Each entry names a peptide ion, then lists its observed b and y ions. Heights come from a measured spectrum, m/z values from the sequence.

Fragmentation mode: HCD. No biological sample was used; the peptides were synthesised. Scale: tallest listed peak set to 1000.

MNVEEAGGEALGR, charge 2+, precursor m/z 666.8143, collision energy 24
175.119: 37 y1+
232.140: 219 y2+
246.091: 1000 b2+
345.159: 515 b3+
345.224: 87 y3+
416.262: 140 y4+
474.202: 212 b4+
494.738: 14 y10++
544.273: 118 y11++
545.304: 64 y5+
601.294: 56 y12++
602.326: 227 y6+
603.244: 171 b5+
659.347: 968 y7+
674.281: 153 b6+
730.384: 775 y8+
731.303: 35 b7+
788.324: 13 b8+
859.427: 718 y9+
917.367: 44 b9+
988.469: 883 y10+
1087.538: 454 y11+
1101.488: 32 b11+
1158.510: 6 b12+
1201.581: 58 y12+

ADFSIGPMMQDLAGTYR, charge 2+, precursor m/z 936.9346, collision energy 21
421.172: 174 b4+
496.251: 142 y4+
534.256: 85 b5+
567.289: 97 y5+
591.277: 128 b6+
641.800: 108 y11++
670.310: 266 y12++
726.852: 121 y13++
770.368: 97 y14++
843.903: 85 y15++
923.458: 136 y8+
1054.499: 88 y9+
1282.592: 469 y11+
1339.613: 1000 y12+

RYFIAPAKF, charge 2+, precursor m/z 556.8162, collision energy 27
166.086: 38 y1+
290.666: 3 b4++
294.181: 228 y2+
320.172: 6 b2+
326.184: 30 b5++
365.218: 21 y3+
374.711: 38 b6++
410.229: 5 b7++
462.271: 144 y4+
467.240: 26 b3+
474.277: 34 b8++
533.308: 41 y5+
580.324: 149 b4+
646.392: 5 y6+
651.361: 839 b5+
748.414: 28 b6+
819.451: 1000 b7+
947.546: 54 b8+
956.524: 7 y8+

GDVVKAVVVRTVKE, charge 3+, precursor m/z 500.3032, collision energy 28
148.060: 1000 y1+
173.056: 115 b2+
272.124: 780 b3+
276.155: 178 y2+
316.690: 7 y5++
335.200: 9 b7++
366.224: 24 y6++
371.193: 154 b4+
375.224: 12 y3+
415.758: 79 y7++
465.293: 110 y8++
476.271: 30 y4+
500.811: 482 y9++
512.319: 56 b10++
562.843: 98 b11++
564.859: 914 y10++
570.325: 93 b6+
612.377: 246 b12++
614.393: 507 y11++
632.373: 31 y5+
663.927: 108 y12++
669.393: 90 b7+
676.425: 474 b13++
721.440: 6 y13++
731.441: 59 y6+
768.461: 34 b8+
830.509: 70 y7+
867.530: 7 b9+
929.578: 43 y8+
1000.615: 87 y9+
1128.710: 6 y10+
1223.747: 16 b12+

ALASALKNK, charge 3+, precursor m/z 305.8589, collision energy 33
131.081: 791 y2++
147.113: 839 y1+
185.128: 448 b2+
261.156: 1000 y2+
330.706: 291 y6++
389.251: 569 y3+
502.335: 465 y4+
573.372: 261 y5+
660.404: 489 y6+

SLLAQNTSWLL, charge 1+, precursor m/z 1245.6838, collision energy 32
201.123: 695 b2+
314.207: 1000 b3+
385.245: 593 b4+
513.303: 224 b5+
627.346: 240 b6+
728.394: 246 b7+

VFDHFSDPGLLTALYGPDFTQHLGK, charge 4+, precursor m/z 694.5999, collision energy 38
147.113: 223 y1+
204.134: 516 y2+
247.144: 40 b2+
317.218: 281 y3+
342.195: 52 y6++
367.169: 53 b6++
454.277: 439 y4+
499.230: 310 b4+
501.719: 172 b9++
521.769: 674 y9++
550.280: 551 y10++
558.261: 171 b10++
582.336: 135 y5+
614.803: 62 b11++
631.812: 299 y11++
646.298: 330 b5+
665.327: 46 b12++
683.383: 372 y6+
688.354: 100 y12++
733.330: 156 b6+
848.357: 937 b7+
945.479: 259 y8+
1002.432: 1000 b9+
1042.532: 393 y9+
1099.553: 689 y10+
1115.516: 508 b10+
1228.600: 54 b11+
1262.616: 305 y11+
1375.700: 43 y12+

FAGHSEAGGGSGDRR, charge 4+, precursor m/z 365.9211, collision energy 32
166.114: 393 y2++
175.119: 344 y1+
219.113: 15 b2+
324.165: 50 y6++
331.220: 252 y2+
352.675: 62 y7++
381.186: 261 y8++
395.850: 315 y12+++
413.193: 15 b4+
414.857: 61 y13+++
416.705: 520 y9++
436.188: 18 b10++
438.536: 82 y14+++
481.226: 259 y10++
524.742: 1000 y11++
761.365: 18 y8+
832.402: 19 y9+